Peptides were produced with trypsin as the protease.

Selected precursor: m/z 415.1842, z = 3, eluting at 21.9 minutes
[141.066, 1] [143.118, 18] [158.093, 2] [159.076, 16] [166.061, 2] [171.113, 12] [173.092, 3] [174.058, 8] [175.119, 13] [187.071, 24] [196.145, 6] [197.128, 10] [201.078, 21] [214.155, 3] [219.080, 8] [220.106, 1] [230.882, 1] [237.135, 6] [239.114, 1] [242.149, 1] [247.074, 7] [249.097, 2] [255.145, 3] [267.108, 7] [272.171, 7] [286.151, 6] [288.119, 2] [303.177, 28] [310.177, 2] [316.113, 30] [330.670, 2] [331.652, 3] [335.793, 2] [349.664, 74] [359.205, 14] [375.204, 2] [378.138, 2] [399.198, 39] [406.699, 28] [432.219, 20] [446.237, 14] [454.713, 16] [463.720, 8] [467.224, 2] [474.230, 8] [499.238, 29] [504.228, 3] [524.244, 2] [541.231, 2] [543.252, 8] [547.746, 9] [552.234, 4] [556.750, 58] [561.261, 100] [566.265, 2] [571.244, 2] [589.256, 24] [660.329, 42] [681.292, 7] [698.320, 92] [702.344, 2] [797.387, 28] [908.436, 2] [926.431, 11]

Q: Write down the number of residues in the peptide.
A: 10 residues long.

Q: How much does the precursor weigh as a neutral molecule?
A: The value is 1242.531 Da, the product of (m/z − 1.00728) and 3.

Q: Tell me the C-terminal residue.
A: Arginine [R].

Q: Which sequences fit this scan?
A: MDAEVHEEQR
Match confidence: very strong

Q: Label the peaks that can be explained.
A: y4 at 561.261; y5 at 698.320; y5++ at 349.664; y9++ at 556.750; y6++ at 399.198; int DAE at 316.113; y8++ at 499.238; y6 at 797.387; y2 at 303.177; int DA at 187.071; y3 at 432.219; int DA-CO at 159.076; y7-H2O++ at 454.713; y1 at 175.119; y7 at 926.431; y9-H2O++ at 547.746; y7++ at 463.720; y4-H2O at 543.252; a2 at 219.080; y5-NH3 at 681.292; b2 at 247.074; int HE at 267.108; int VH at 237.135; y2-NH3 at 286.151; int HE-H2O at 249.097; y1-NH3 at 158.093; int HE-CO at 239.114